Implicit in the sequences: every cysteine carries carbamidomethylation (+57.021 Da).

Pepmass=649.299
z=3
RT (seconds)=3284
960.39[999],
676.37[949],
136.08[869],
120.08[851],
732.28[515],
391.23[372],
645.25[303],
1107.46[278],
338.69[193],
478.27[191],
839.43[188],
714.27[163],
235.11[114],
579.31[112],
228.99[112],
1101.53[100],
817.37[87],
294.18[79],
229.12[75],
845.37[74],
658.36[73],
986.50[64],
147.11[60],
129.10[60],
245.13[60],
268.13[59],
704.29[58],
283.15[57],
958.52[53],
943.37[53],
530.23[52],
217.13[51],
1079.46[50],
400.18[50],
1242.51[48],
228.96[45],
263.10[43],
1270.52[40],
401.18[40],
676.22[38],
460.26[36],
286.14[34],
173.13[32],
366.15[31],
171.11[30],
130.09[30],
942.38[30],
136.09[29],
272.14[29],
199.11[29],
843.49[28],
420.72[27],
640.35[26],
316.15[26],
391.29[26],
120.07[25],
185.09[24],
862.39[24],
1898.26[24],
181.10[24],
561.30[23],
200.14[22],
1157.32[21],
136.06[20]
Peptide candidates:
  RDEEDSIDFYPTSPFK - 0.99
Formula: C87H124N20O31
Calculated mass: 1944.8741 Da
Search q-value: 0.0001
Neutral mass: 1944.875 Da
Residues the ladder does not order: R1-D2
Fragment assignments: 120.08 [immonium F] | 129.10 [y1-H2O] | 130.09 [y1-NH3] | 136.08 [immonium Y] | 147.11 [y1] | 171.11 [int. PT-CO] | 181.10 [int. PT-H2O] | 185.09 [int. SP] | 199.11 [int. PT] | 217.13 [int. PF-CO] | 229.12 [int. ID] | 235.11 [int. DF-CO] | 245.13 [int. PF] | 263.10 [int. DF] | 268.13 [int. PTS-H2O] | 272.14 [b2] | 286.14 [int. PTS] | 294.18 [y2] | 316.15 [int. DSI] | 338.69 [y6²⁺] | 391.23 [y3] | 401.18 [b3] | 460.26 [y4-H2O] | 478.27 [y4] | 530.23 [b4] | 561.30 [y5-H2O] | 579.31 [y5] | 645.25 [b5] | 658.36 [y6-H2O] | 676.37 [y6] | 704.29 [a6] | 714.27 [b6-H2O] | 732.28 [b6] | 817.37 [a7] | 839.43 [y7] | 845.37 [b7] | 942.38 [b8-H2O] | 943.37 [b8-NH3] | 960.39 [b8] | 986.50 [y8] | 1079.46 [a9] | 1101.53 [y9] | 1107.46 [b9] | 1270.52 [b10]

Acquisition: Sample conditions: organism: Metallosphaera javensis; material: whole cells; treatment: none (host monoculture). Peptides were generated by digestion with trypsin. Measured on Orbitrap Exploris 480 (HCD).